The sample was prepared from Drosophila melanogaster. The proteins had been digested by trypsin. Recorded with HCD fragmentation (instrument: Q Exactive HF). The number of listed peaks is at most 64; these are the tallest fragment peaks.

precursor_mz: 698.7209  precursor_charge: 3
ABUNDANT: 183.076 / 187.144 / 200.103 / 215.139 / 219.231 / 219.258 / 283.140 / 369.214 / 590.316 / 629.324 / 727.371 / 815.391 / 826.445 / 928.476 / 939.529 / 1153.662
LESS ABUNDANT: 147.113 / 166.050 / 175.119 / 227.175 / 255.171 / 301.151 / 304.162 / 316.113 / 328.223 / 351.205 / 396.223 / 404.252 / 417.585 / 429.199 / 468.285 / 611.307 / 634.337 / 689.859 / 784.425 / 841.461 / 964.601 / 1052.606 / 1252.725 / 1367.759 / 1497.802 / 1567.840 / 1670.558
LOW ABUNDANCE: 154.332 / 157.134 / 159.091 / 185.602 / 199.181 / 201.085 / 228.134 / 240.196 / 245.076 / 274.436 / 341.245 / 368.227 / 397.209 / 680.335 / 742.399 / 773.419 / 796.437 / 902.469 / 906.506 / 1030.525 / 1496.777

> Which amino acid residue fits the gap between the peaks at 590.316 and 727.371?
Gap of 137.055 observed, consistent with residue mass 137.059 for histidine (H).

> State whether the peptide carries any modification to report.
No reportable modification.

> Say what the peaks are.
y7 = 727.37, y9 = 939.53, y8 = 826.45, y6 = 590.32, y11 = 1153.66, b2 = 200.10, b2-NH3 = 183.08, internal TL = 215.14, b3-H2O = 283.14, internal TL-CO = 187.14, y10 = 1052.61, b3 = 301.15, y15 2+ = 784.43, internal LAED = 429.20, y4 = 404.25, y12 = 1252.73, internal AED = 316.11, internal TLL = 328.22, y15 = 1567.84, b4-H2O = 396.22, y1 = 147.11, internal LL = 227.18, internal AE = 201.09, internal LL-CO = 199.18, internal ED = 245.08, b4-NH3 = 397.21

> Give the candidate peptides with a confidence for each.
* AQTLLAEDVTLLVHGESGLK (confidence 0.99)

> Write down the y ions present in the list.
y1, y4, y6, y7, y8, y9, y10, y11, y12 and y15.

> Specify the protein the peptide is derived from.
Tyrosine--tRNA ligase, mitochondrial (TyrRS-m, Q9W107), residues 334 to 353.

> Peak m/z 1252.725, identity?
The peak at m/z 1252.725 is y12: the last 12 residues (VTLLVHGESGLK), charge 1+.

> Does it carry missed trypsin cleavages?
No.